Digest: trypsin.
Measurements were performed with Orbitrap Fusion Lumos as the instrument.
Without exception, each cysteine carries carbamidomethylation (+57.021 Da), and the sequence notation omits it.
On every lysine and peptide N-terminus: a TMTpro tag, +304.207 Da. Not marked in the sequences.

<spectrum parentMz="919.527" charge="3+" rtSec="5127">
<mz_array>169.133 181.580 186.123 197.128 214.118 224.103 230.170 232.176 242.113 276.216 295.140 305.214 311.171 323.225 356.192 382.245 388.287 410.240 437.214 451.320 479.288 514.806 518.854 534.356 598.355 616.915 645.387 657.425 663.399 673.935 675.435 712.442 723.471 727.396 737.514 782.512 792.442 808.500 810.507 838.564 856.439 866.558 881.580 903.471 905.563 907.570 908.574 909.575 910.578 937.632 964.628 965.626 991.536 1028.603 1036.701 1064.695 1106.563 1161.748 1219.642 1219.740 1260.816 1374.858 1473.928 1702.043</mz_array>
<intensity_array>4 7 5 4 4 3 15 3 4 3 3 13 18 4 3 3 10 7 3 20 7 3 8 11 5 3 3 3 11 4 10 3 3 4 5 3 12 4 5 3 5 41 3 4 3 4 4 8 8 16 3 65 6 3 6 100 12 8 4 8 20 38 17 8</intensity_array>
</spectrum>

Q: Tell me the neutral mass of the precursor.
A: Computed: 2755.559 Da. Method: (m/z − 1.00728) × 3.

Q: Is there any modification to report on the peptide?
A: Yes, modified as follows: oxidation on M15.

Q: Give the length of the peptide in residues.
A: Length: 16 residues.

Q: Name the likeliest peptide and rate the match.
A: {"KEVVPVNVLDAQEEM[+15.9949]K": "very strong, 99%"}

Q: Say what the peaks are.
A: 169.133 is internal VP-CO, 186.123 is internal VN-CO, 197.128 is internal VP, 214.118 is internal VN, 305.214 is tag ion, 311.171 is internal PVN, 410.240 is internal VPVN, 451.320 is y1, 534.356 is y2-CH4SO, 598.355 is y2, 663.399 is y3-CH4SO, 727.396 is y3, 737.514 is b1, 792.442 is y4-CH4SO, 838.564 is a2, 856.439 is y4, 866.558 is b2, 937.632 is a3, 965.626 is b3, 991.536 is y6-CH4SO, 1036.701 is a4, 1064.695 is b4, 1106.563 is y7-CH4SO, 1161.748 is b5, 1219.642 is y8-CH4SO, 1260.816 is b6, 1374.858 is b7, 1473.928 is b8, 1702.043 is b10

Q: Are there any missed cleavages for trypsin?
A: The enzyme failed to cut after K1, giving a count of 1.

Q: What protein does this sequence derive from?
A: Bifunctional glutamate/proline--tRNA ligase (Eprs1, Q8CGC7), residues 513 to 528.

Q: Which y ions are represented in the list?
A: y1, y2, y3 and y4.

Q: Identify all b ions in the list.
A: b1, b2, b3, b4, b5, b6, b7, b8 and b10.